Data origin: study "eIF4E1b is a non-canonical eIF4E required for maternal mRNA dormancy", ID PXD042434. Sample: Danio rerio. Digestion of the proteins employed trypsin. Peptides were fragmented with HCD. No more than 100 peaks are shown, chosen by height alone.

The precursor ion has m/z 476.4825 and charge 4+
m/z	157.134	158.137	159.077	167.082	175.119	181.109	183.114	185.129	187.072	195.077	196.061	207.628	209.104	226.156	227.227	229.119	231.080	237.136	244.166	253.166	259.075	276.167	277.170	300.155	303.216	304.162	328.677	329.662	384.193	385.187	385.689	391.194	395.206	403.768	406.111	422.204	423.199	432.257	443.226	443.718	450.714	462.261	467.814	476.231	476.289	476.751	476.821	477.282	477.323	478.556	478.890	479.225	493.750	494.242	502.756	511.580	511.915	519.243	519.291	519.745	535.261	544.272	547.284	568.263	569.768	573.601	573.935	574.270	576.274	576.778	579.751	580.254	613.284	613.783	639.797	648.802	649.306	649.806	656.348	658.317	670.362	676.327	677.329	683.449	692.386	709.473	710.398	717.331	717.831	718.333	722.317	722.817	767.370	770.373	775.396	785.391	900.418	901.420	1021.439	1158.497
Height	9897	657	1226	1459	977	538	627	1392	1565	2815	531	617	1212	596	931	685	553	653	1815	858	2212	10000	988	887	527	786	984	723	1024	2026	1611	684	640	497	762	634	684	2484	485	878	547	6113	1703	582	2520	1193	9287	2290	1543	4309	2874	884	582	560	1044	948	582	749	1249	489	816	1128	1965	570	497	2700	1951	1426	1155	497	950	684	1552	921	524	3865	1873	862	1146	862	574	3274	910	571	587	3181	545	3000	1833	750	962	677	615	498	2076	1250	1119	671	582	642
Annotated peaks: 157.134 is a2 | 158.137 is a2 13C | 159.077 is int(AS) | 175.119 is y1 | 181.109 is int(HA-CO) | 185.129 is b2 | 187.072 is int(DA) | 209.104 is int(HA) | 229.119 is int(ID) | 237.136 is int(VH) | 276.167 is y2 | 277.170 is y2 13C | 300.155 is b3 | 304.162 is b6++ | 328.677 is y5++ | 384.193 is y6-H2O++ | 391.194 is y3 | 395.206 is int(EHK) | 423.199 is int(DAVH) | 450.714 is y7++ | 478.556 is y12+++ | 478.890 is y12+++ 13C | 479.225 is y12+++ 13C2 | 511.580 is y13+++ | 511.915 is y13+++ 13C | 519.243 is y8++ | 519.291 is y4 | 519.745 is y8++ 13C | 535.261 is y14+++ | 569.768 is y9++ | 573.601 is y15+++ | 573.935 is y15+++ 13C | 574.270 is y15+++ 13C2 | 613.284 is y10++ | 613.783 is y10++ 13C | 639.797 is y11-H2O++ | 648.802 is y11++ | 649.306 is y11++ 13C | 649.806 is y11++ 13C2 | 656.348 is y5 | 717.331 is y12++ | 717.831 is y12++ 13C | 718.333 is y12++ 13C2 | 785.391 is y6 | 900.418 is y7 | 901.420 is y7 13C
Possible sequences:
  AIDAVHASTHDEHKDTR | confident, 99%
PTMs: none; Monoisotopic mass: 1901.8980 Da; Explained intensity: 50%; Bond coverage: 15 of 16; Source protein: PAT1 homolog 2 (patl2, E7FAC4); Residues: 450-466
Likely co-fragmented peptide: EM[Oxidation]M[Oxidation]TQVEDERK, 3+, precursor 476.54. Ions: 303.216 is y2 | 432.257 is y3 | 547.284 is y4 | 676.327 is y5 | 775.396 is y6